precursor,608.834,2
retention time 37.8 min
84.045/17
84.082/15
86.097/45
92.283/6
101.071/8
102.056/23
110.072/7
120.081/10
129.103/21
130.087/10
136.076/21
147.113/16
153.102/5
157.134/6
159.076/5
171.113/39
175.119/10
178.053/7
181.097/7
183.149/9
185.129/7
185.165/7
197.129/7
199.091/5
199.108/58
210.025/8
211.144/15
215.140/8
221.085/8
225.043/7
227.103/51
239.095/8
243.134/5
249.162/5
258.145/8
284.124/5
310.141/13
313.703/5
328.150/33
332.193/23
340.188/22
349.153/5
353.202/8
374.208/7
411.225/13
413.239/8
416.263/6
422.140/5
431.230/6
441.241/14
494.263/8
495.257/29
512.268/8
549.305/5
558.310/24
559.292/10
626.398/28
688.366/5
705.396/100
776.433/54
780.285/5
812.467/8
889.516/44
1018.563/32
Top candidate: TPELAPLYGQK
How sure: 99%
Modified residues: none
Chemical formula: C56H89N13O17
Share of listed intensity explained: 82%
Bonds covered: 8 of 10
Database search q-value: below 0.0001
Measured neutral mass: 1215.653 Da
Assigned peaks:
ion	m/z
y1+	147.113
y3+	332.193
y4+	495.257
y6+	705.396
y6++	353.202
y7+	776.433
y8+	889.516
y9+	1018.563
y10++	558.310
b2+	199.108
b3+	328.150
b5+	512.268
y1-H2O+	129.103
y1-NH3+	130.087
y2-NH3+	258.145
y6-NH3+	688.366
y10-H2O++	549.305
b2-H2O+	181.097
b3-H2O+	310.141
b5-H2O+	494.263
a2+	171.113
internal-LA-CO	157.134
internal-PL-CO	183.149
internal-LA	185.129
internal-PL	211.144
internal-EL-CO	215.140
internal-PE	227.103
internal-EL	243.134
internal-PEL	340.188
internal-YGQ	349.153
internal-PLY	374.208
internal-PELA	411.225
internal-PLYG	431.230
internal-PLYGQ	559.292
imm E-H2O	84.045
imm K-NH3	84.082
imm L/I	86.097
imm Q	101.071
imm E	102.056
imm Y	136.076

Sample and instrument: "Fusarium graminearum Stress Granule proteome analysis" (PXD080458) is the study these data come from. Organism: Fusarium graminearum. Sample conditions: extract: stress granule-enriched fraction. The enzyme used for digestion was trypsin. Instrument used: Q Exactive.